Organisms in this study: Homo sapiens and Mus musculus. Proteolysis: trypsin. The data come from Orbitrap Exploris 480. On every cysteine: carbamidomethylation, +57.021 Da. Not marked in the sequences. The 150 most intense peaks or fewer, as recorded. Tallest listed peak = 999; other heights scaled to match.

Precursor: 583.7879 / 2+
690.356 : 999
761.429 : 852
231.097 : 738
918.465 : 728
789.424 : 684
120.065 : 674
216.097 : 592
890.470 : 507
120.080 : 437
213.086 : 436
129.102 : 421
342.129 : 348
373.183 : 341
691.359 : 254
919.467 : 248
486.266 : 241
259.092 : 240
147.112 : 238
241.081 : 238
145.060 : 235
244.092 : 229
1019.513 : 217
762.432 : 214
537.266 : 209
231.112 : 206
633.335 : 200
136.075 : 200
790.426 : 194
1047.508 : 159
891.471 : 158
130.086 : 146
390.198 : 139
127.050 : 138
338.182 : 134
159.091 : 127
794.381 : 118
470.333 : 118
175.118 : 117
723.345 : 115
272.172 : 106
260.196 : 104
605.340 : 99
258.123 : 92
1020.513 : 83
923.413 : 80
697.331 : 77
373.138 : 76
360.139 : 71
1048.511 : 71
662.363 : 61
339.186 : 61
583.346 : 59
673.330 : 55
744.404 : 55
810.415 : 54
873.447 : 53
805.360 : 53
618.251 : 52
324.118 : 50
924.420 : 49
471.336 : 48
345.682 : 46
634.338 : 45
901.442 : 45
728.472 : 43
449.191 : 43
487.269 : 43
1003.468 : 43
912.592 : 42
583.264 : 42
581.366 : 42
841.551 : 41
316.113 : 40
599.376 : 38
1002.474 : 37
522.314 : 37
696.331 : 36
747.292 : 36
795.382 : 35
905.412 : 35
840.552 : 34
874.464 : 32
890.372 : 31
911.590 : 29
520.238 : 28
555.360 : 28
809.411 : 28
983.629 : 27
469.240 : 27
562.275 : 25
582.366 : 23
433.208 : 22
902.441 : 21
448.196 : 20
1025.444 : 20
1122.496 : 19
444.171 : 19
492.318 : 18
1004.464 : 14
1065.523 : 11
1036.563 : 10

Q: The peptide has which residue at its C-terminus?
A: Threonine, i.e. T.

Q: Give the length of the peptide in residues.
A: The peptide has 10 residues.

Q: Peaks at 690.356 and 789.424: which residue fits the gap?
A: A residue mass of 99.068, that of valine (V), matches the observed gap of 99.068.

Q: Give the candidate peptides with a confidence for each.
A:
1) RTDIFGVEET | very strong

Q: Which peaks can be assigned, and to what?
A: {"120.07": "y1", "120.08": "immonium F", "231.10": "y2-H2O", "241.08": "internal EE-H2O", "259.09": "internal EE", "345.68": "b6++", "360.14": "y3-H2O", "373.18": "b3", "433.21": "internal DIFG", "469.24": "b4-NH3", "486.27": "b4", "487.27": "b4 13C", "605.34": "a5", "633.34": "b5", "634.34": "b5 13C", "662.36": "a6", "673.33": "b6-NH3", "690.36": "b6", "691.36": "b6 13C", "761.43": "a7", "762.43": "a7 13C", "789.42": "b7", "790.43": "b7 13C", "890.47": "a8", "891.47": "a8 13C", "901.44": "b8-NH3", "902.44": "b8-NH3 13C", "918.47": "b8", "919.47": "b8 13C", "1019.51": "a9", "1020.51": "a9 13C", "1047.51": "b9", "1048.51": "b9 13C"}

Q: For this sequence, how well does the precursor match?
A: Against the calculated m/z of 583.7880, the error is -0.2 ppm.